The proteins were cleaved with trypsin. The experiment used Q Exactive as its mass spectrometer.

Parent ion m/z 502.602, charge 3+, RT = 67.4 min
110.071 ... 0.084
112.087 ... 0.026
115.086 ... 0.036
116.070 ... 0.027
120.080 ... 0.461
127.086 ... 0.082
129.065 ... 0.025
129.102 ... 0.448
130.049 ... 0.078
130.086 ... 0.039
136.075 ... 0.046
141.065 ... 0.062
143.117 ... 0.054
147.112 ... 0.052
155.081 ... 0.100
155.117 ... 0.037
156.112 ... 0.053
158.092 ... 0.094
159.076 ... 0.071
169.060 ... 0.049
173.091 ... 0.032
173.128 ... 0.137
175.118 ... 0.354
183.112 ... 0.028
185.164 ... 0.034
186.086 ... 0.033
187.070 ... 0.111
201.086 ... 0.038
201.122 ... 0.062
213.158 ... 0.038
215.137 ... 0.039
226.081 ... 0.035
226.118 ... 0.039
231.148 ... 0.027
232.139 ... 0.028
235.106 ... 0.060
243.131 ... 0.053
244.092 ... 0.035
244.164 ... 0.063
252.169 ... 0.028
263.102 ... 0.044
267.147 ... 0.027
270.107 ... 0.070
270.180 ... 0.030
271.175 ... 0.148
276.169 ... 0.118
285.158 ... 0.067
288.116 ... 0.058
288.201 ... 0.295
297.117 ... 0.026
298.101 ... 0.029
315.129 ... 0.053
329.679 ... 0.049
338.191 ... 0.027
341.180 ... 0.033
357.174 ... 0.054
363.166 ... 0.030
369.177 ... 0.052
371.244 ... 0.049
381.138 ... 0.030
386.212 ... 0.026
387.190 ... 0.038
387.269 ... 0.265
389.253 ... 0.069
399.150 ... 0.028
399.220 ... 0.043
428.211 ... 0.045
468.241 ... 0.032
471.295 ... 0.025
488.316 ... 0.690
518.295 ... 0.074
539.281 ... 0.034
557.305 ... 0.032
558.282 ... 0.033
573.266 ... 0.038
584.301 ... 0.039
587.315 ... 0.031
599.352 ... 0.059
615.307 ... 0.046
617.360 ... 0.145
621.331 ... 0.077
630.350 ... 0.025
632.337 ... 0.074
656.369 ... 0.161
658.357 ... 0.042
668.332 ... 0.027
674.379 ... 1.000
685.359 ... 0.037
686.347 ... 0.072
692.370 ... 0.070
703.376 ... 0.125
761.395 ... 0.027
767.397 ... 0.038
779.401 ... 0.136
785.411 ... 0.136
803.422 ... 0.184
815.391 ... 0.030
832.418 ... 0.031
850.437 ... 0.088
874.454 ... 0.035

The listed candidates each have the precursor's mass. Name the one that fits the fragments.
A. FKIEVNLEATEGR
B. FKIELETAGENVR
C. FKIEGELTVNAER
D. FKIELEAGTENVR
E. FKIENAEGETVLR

Final answer: E, FKIENAEGETVLR.

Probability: 0.98
Matched peaks: 175.118 y1 | 288.201 y2 | 387.269 y3 | 488.316 y4 | 617.360 y5 | 674.379 y6 | 803.422 y7 | 874.454 y8 | 276.169 b2 | 389.253 b3 | 518.295 b4 | 632.337 b5 | 703.376 b6 | 832.418 b7 | 158.092 y1-NH3 | 271.175 y2-NH3 | 471.295 y4-NH3 | 599.352 y5-H2O | 656.369 y6-H2O | 785.411 y7-H2O | 371.244 b3-H2O | 615.307 b5-NH3 | 685.359 b6-H2O | 686.347 b6-NH3 | 815.391 b7-NH3 | 159.076 internal EG-CO | 169.060 internal EG-H2O | 173.091 internal AE-CO | 173.128 internal TV-CO | 183.112 internal TV-H2O | 185.164 internal VL-CO | 186.086 internal NA | 187.070 internal EG | 201.086 internal AE | 201.122 internal TV | 213.158 internal VL | 215.137 internal IE-CO | 226.081 internal EN-H2O | 243.131 internal IE | 244.092 internal EN | 270.107 internal GET-H2O | 288.116 internal GET | 297.117 internal ENA-H2O | 315.129 internal ENA | 357.174 internal IEN | 428.211 internal IENA | 112.087 imm R-NH3 | 120.080 imm F